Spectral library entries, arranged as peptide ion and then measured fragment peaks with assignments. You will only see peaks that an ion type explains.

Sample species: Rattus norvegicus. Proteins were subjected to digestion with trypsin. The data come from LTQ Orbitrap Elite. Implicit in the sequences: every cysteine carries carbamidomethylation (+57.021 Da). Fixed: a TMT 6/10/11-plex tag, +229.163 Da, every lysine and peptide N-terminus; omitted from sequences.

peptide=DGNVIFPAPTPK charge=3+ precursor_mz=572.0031
moz: 120.081, I: 64, annotation: immonium F
moz: 141.102, I: 12, annotation: PA-CO internal
moz: 169.097, I: 14, annotation: PA internal
moz: 171.113, I: 18, annotation: PT-CO internal
moz: 185.165, I: 15, annotation: VI-CO internal
moz: 199.108, I: 13, annotation: PT internal
moz: 213.160, I: 9, annotation: VI internal
moz: 230.170, I: 70, annotation: cleaved tag
moz: 237.168, I: 14, annotation: y_2++
moz: 345.198, I: 12, annotation: b_1
moz: 376.276, I: 46, annotation: y_1
moz: 473.328, I: 96, annotation: y_2
moz: 516.262, I: 37, annotation: b_3
moz: 574.375, I: 9, annotation: y_3
moz: 587.335, I: 33, annotation: a_4
moz: 615.331, I: 100, annotation: b_4
moz: 671.430, I: 39, annotation: y_4
moz: 728.414, I: 51, annotation: b_5
moz: 839.520, I: 18, annotation: y_6
moz: 875.483, I: 28, annotation: b_6
Estimated confidence: almost certain

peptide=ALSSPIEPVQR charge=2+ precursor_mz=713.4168
moz: 101.071, I: 8, annotation: immonium Q
moz: 175.119, I: 35, annotation: y_1
moz: 230.170, I: 100, annotation: cleaved tag
moz: 273.213, I: 16, annotation: a_1
moz: 286.151, I: 13, annotation: y_2-NH3
moz: 301.207, I: 35, annotation: b_1
moz: 386.297, I: 9, annotation: a_2
moz: 414.291, I: 21, annotation: b_2
moz: 482.273, I: 14, annotation: y_4-NH3
moz: 499.299, I: 42, annotation: y_4
moz: 501.323, I: 15, annotation: b_3
moz: 570.346, I: 8, annotation: b_4-H2O
moz: 588.355, I: 26, annotation: b_4
moz: 798.491, I: 10, annotation: b_6
moz: 838.478, I: 18, annotation: y_7
moz: 925.510, I: 8, annotation: y_8
moz: 927.535, I: 26, annotation: b_7
moz: 1012.542, I: 18, annotation: y_9
moz: 1125.629, I: 13, annotation: y_10
Estimated confidence: almost certain

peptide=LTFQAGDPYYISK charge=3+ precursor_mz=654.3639
moz: 120.081, I: 47, annotation: immonium F
moz: 136.076, I: 49, annotation: immonium Y
moz: 230.170, I: 53, annotation: cleaved tag
moz: 233.128, I: 44, annotation: PY-CO internal
moz: 244.093, I: 12, annotation: AGD internal
moz: 261.124, I: 31, annotation: PY internal
moz: 315.259, I: 11, annotation: a_1
moz: 343.254, I: 19, annotation: b_1
moz: 376.276, I: 40, annotation: y_1
moz: 444.302, I: 28, annotation: b_2
moz: 463.308, I: 100, annotation: y_2
moz: 491.280, I: 26, annotation: y_6-H2O++
moz: 576.392, I: 64, annotation: y_3
moz: 591.371, I: 29, annotation: b_3
moz: 719.430, I: 44, annotation: b_4
moz: 739.455, I: 50, annotation: y_4
moz: 962.514, I: 87, annotation: b_7
Estimated confidence: almost certain

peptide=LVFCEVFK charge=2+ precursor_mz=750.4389
moz: 120.081, I: 9, annotation: immonium F
moz: 230.170, I: 100, annotation: cleaved tag
moz: 315.260, I: 28, annotation: a_1
moz: 343.254, I: 60, annotation: b_1
moz: 376.276, I: 48, annotation: y_1
moz: 414.330, I: 10, annotation: a_2
moz: 442.322, I: 35, annotation: b_2
moz: 523.343, I: 23, annotation: y_2
moz: 536.222, I: 7, annotation: VFCE internal
moz: 589.396, I: 11, annotation: b_3
moz: 622.420, I: 17, annotation: y_3
moz: 850.478, I: 9, annotation: a_5
moz: 878.479, I: 16, annotation: b_5
moz: 911.504, I: 17, annotation: y_5
moz: 977.550, I: 18, annotation: b_6
moz: 1058.552, I: 28, annotation: y_6
moz: 1124.620, I: 12, annotation: b_7
moz: 1157.651, I: 21, annotation: y_7
Estimated confidence: almost certain

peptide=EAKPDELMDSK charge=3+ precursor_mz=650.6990
moz: 230.170, I: 100, annotation: cleaved tag
moz: 359.213, I: 16, annotation: b_1
moz: 376.275, I: 23, annotation: y_1
moz: 394.257, I: 19, annotation: b_3++
moz: 430.250, I: 11, annotation: b_2
moz: 463.308, I: 48, annotation: y_2
moz: 500.297, I: 74, annotation: b_5++
moz: 564.818, I: 25, annotation: b_6++
moz: 578.335, I: 21, annotation: y_3
moz: 621.362, I: 13, annotation: b_7++
moz: 709.374, I: 22, annotation: y_4
moz: 744.394, I: 24, annotation: b_9++
moz: 796.443, I: 12, annotation: y_10++
moz: 822.459, I: 9, annotation: y_5
moz: 951.502, I: 23, annotation: y_6
moz: 1163.582, I: 25, annotation: y_8
Estimated confidence: almost certain

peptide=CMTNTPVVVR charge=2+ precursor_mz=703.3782
moz: 158.092, I: 11, annotation: y_1-NH3
moz: 175.119, I: 49, annotation: y_1
moz: 230.170, I: 100, annotation: cleaved tag
moz: 257.161, I: 8, annotation: y_2-NH3
moz: 362.206, I: 9, annotation: a_1
moz: 390.201, I: 23, annotation: b_1
moz: 521.246, I: 8, annotation: b_2
moz: 569.380, I: 8, annotation: y_5
moz: 622.297, I: 8, annotation: b_3
moz: 736.342, I: 13, annotation: b_4
moz: 819.379, I: 11, annotation: b_5-H2O
moz: 837.380, I: 18, annotation: b_5
moz: 885.515, I: 14, annotation: y_8
moz: 1016.569, I: 10, annotation: y_9
moz: 1033.504, I: 14, annotation: b_7
Estimated confidence: almost certain